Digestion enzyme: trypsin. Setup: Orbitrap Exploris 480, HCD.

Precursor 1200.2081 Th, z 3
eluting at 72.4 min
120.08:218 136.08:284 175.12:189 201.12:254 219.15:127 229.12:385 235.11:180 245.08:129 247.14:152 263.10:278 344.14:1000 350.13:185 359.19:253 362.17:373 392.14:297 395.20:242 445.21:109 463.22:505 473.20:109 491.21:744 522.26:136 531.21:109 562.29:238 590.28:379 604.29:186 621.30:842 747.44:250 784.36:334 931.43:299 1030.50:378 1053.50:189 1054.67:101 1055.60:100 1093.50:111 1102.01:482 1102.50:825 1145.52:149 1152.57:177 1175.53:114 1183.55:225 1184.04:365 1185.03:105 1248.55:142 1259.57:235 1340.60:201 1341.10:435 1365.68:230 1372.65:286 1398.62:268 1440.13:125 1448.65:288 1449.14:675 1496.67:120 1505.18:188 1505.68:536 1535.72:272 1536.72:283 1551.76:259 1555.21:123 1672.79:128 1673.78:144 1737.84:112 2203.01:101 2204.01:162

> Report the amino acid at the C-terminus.
It is arginine (R).

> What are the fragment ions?
175.12 = y1+; 395.20 = y3+; 621.30 = y5+; 784.36 = y6+; 931.43 = y7+; 1030.50 = y8+; 1145.52 = y9+; 1259.57 = y10+; 1372.65 = y11+; 1535.72 = y12+; 1672.79 = y13+; 1102.01 = y18++; 1340.60 = y22++; 1505.18 = y25++; 229.12 = b2+; 344.14 = b3+; 491.21 = b4+; 590.28 = b5+; 473.20 = b4-H2O+; 201.12 = a2+; 463.22 = a4+; 562.29 = a5+; 219.15 = int(FV-CO); 235.11 = int(DF-CO); 245.08 = int(ED); 247.14 = int(FV); 263.10 = int(DF); 362.17 = int(DFV); 392.14 = int(EDF); 120.08 = Imm-F; 136.08 = Imm-Y; 1341.10 = y22++ isotope; 1505.68 = y25++ isotope; 1536.72 = y12+ isotope; 1673.78 = y13+ isotope

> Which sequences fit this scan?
{"VEDFVITDGQEYPMSTNHYLNDVFYPEGYR": 0.99}
Another precursor seems to contribute: ADYVTNWWNVVNWDYAEKK (2+), giving 350.13 = b3+; 1053.50 = y8+; 1152.57 = y9+; 1365.68 = y11+; 1551.76 = y12+; 1737.84 = y13+